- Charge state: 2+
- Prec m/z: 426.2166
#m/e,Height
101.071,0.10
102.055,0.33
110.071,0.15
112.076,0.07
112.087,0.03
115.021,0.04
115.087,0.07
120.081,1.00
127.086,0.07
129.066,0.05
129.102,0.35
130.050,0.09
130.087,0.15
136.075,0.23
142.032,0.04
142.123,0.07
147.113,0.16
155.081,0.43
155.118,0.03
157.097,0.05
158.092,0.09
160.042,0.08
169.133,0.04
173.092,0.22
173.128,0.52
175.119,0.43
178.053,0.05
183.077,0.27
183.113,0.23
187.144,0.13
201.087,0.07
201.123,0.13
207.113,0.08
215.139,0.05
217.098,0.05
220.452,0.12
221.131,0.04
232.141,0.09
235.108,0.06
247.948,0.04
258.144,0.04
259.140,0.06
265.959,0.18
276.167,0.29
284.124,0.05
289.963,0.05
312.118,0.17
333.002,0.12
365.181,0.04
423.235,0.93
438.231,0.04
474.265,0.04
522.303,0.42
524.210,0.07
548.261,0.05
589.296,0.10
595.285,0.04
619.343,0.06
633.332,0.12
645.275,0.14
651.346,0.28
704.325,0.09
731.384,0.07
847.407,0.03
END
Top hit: EAEVFTR (prob. 99%)
Modified residues: none
Chemical formula: C37H58N10O13
Calculated mass: 850.4185 Da
Matched intensity: 48%
Cleavages seen: 5 of 6
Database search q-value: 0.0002
Precursor neutral mass: 850.419 Da
Peak identities: 175.119 is y1 | 276.167 is y2 | 423.235 is y3 | 522.303 is y4 | 651.346 is y5 | 201.087 is b2 | 158.092 is y1-NH3 | 259.140 is y2-NH3 | 633.332 is y5-H2O | 183.077 is b2-H2O | 312.118 is b3-H2O | 102.055 is a1 | 173.092 is a2 | 112.087 is R-NH3 immonium | 120.081 is F immonium

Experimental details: Proteolysis was carried out with trypsin. Data were collected on Orbitrap Fusion. The peak lists were processed by MaxQuant, which moves fragments of known charge to their 1+ m/z.